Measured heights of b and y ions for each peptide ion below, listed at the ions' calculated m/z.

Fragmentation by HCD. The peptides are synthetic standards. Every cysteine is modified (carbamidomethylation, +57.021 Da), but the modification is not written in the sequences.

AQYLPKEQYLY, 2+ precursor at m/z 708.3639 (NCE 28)
182.0812 313 y1
200.1030 999 b2
295.1652 314 y2
363.1663 838 b3
458.2286 24 y3
470.7424 26 y7(2+)
476.2504 151 b4
479.7533 68 b8(2+)
561.2849 107 b9(2+)
586.2871 27 y4
830.4407 28 b7
843.4247 39 y6
940.4775 971 y7
958.4993 331 b8
1053.5615 221 y8
1121.5626 452 b9
1216.6249 255 y9
1234.6466 66 b10

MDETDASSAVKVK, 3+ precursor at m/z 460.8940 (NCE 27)
147.1128 122 y1
237.1759 14 y4(2+)
246.1812 76 y2
247.0747 305 b2
272.6945 51 y5(2+)
316.2105 118 y6(2+)
359.7265 105 y7(2+)
374.2762 173 y3
376.1173 63 b3
395.2451 95 y8(2+)
452.7585 103 y9(2+)
473.3446 215 y4
477.1650 16 b4
503.2824 317 y10(2+)
544.3817 211 y5
567.8037 319 y11(2+)
592.1919 111 b5
625.3171 999 y12(2+)
631.4138 364 y6
663.2290 58 b6
718.4457 361 y7
750.2610 16 b7
789.4828 190 y8
904.5098 187 y9
1005.5575 139 y10

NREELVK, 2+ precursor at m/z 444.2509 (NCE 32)
147.1128 595 y1
246.1812 152 y2
265.1219 54 b4(2+)
271.1513 29 b2
400.1939 32 b3
529.2365 672 b4
642.3206 999 b5
741.3890 566 b6

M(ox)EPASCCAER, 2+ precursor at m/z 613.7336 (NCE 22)
175.1190 35 y1
277.0853 539 b2
445.1751 48 b4
475.6946 940 y8(2+)
532.2072 38 b5
695.2599 49 y5
782.2920 106 y6
853.3291 37 y7
950.3818 999 y8
1052.3481 16 b9

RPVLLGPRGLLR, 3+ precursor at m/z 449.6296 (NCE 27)
175.1190 210 y1
233.6604 10 b4(2+)
288.2030 11 y2
353.2296 47 b3
356.2348 13 y6(2+)
384.7456 20 y7(2+)
441.2876 19 y8(2+)
445.2902 53 b8(2+)
458.3085 80 y4
466.3136 184 b4
473.8009 10 b9(2+)
497.8297 47 y9(2+)
530.3429 124 b10(2+)
547.3638 30 y10(2+)
579.3977 76 b5
586.8849 370 b11(2+)
595.8903 999 y11(2+)
636.4191 105 b6

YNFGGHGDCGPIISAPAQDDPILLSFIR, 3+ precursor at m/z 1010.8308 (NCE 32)
175.1190 154 y1
278.1135 115 b2
288.2030 36 y2
435.2714 89 y3
479.8078 27 y8(2+)
522.3035 250 y4
533.1958 31 b10(2+)
581.7222 124 b11(2+)
635.3875 168 y5
638.2642 131 b12(2+)
658.8641 33 y11(2+)
676.2838 47 b6
694.8062 55 b13(2+)
733.3052 33 b7
738.3223 50 b14(2+)
742.9090 444 y13(2+)
748.4716 175 y6
778.4276 94 y14(2+)
848.3322 69 b8
861.5557 38 y7
958.6084 999 y8
1008.3629 68 b9
1065.3843 223 b10
1073.6354 209 y9
1162.4370 36 b11
1188.6624 250 y10
1275.5211 259 b12
1316.7208 138 y11
1387.7579 108 y12
1388.6052 122 b13
1475.6372 50 b14
1484.8108 755 y13
1546.6743 131 b15
1555.8479 54 y14
1642.8799 85 y15

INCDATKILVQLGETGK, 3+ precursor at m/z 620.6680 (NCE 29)
147.1128 85 y1
204.1343 57 y2
228.1343 285 b2
302.6687 20 y6(2+)
305.1819 137 y3
366.6980 24 y7(2+)
388.1649 60 b3
402.1895 32 b7(2+)
416.2322 45 y8(2+)
434.2245 46 y4
458.7315 60 b8(2+)
491.2460 415 y5
503.1919 15 b4
515.2735 47 b9(2+)
564.8077 22 b10(2+)
574.2290 28 b5
593.3637 91 y11(2+)
604.3301 405 y6
628.8370 19 b11(2+)
643.8876 82 y12(2+)
675.2767 31 b6
679.4061 124 y13(2+)
685.3790 18 b12(2+)
732.3887 360 y7
736.9196 322 y14(2+)
803.3716 129 b7
816.9349 999 y15(2+)
828.9349 15 b15(2+)
831.4570 405 y8
857.4456 32 b16(2+)
873.9564 676 y16(2+)
916.4557 190 b8
944.5411 228 y9
1029.5398 98 b9
1057.6252 131 y10
1128.6082 46 b10
1185.7201 33 y11

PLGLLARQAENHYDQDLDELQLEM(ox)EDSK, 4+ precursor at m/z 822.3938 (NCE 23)
147.1128 49 y1
211.1441 57 b2
234.1448 117 y2
349.1718 67 y3
377.6498 21 y6(2+)
381.2496 16 b4
434.1919 99 y7(2+)
478.2144 68 y4
498.2211 77 y8(2+)
554.7632 70 y9(2+)
607.9675 112 b16(3+)
625.2498 154 y5
650.8597 27 b12(2+)
684.0045 351 b18(3+)
727.0187 359 b19(3+)
732.3913 24 b13(2+)
754.2924 490 y6
764.7134 45 b20(3+)
789.9048 37 b14(2+)
807.3995 113 b21(3+)
845.0942 26 b22(3+)
853.9341 45 b15(2+)
867.3764 560 y7
911.4476 191 b16(2+)
967.9896 191 b17(2+)
995.4350 308 y8
1007.1365 10 y25(3+)
1025.5031 376 b18(2+)
1026.1437 30 y26(3+)
1090.0244 999 b19(2+)
1108.5190 59 y9
1146.5664 315 b20(2+)
1210.5957 191 b21(2+)
1237.5616 12 y10
1267.1377 24 b22(2+)
1331.6591 17 b23(2+)
1352.5886 13 y11

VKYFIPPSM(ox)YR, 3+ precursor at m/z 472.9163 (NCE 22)
175.1190 3 y1
228.1707 24 b2
326.1969 22 b5(2+)
335.1549 35 y5(2+)
338.1823 5 y2
374.7232 42 b6(2+)
383.6812 999 y6(2+)
391.2340 5 b3
423.2496 2 b7(2+)
440.2233 10 y7(2+)
485.2177 9 y3
538.3024 58 b4
572.2497 50 y4
651.3865 199 b5
659.3367 9 y10(2+)
669.3025 321 y5
766.3552 175 y6